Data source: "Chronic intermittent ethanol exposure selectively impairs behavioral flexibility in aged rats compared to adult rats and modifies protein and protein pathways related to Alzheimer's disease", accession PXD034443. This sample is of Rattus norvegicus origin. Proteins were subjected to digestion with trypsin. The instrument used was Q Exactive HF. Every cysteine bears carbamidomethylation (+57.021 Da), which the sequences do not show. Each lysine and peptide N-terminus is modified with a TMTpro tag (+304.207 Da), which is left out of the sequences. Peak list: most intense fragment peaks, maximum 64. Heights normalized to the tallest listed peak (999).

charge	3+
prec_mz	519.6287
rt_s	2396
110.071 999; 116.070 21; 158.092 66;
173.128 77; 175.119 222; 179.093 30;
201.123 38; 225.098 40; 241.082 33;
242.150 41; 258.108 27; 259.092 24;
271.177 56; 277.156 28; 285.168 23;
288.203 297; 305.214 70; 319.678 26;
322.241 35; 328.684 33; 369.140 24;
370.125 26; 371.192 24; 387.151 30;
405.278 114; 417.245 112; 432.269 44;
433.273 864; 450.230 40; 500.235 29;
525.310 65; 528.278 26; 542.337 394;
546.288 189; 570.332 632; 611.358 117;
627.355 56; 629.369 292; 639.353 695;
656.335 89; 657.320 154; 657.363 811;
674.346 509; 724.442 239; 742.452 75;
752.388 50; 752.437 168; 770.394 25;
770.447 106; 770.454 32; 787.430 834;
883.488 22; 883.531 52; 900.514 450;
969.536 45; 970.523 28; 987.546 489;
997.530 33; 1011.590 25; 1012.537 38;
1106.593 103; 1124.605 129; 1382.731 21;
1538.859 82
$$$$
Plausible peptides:
* QHSLLQEELR - 99%
Mods: only the fixed ones | Molecular formula: C61[13C]7H114N18[15N]2O21 | Theoretical neutral mass: 1555.8643 Da | Matched intensity: 90% | Cleavages seen: 9 of 9 | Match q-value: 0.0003
Marked peaks: [(175.12, "y(1) +R"), (288.20, "y(2) +L"), (417.25, "y(3) +E"), (546.29, "y(4) +E"), (674.35, "y(5) +Q"), (787.43, "y(6) +L"), (900.51, "y(7) +L"), (987.55, "y(8) +S"), (1124.61, "y(9) +H"), (433.27, "b(1) +Q"), (570.33, "b(2) +H"), (657.36, "b(3) +S"), (770.45, "b(4) +L"), (883.53, "b(5) +L"), (1011.59, "b(6) +Q"), (158.09, "y(1)-NH3"), (271.18, "y(2)-NH3"), (528.28, "y(4)-H2O"), (656.34, "y(5)-H2O"), (657.32, "y(5)-NH3"), (883.49, "y(7)-NH3"), (969.54, "y(8)-H2O"), (970.52, "y(8)-NH3"), (1106.59, "y(9)-H2O"), (277.16, "b(2)-NH3++"), (639.35, "b(3)-H2O"), (752.44, "b(4)-H2O"), (405.28, "a(1)"), (542.34, "a(2)"), (629.37, "a(3)"), (742.45, "a(4)"), (173.13, "SL-CO internal"), (201.12, "SL internal"), (225.10, "HS internal"), (241.08, "EE-H2O internal"), (242.15, "LQ internal"), (258.11, "QE internal"), (259.09, "EE internal"), (369.14, "QEE-H2O internal"), (371.19, "LQE internal"), (387.15, "QEE internal"), (500.24, "LQEE internal"), (110.07, "imm. H"), (305.21, "cleaved tag")]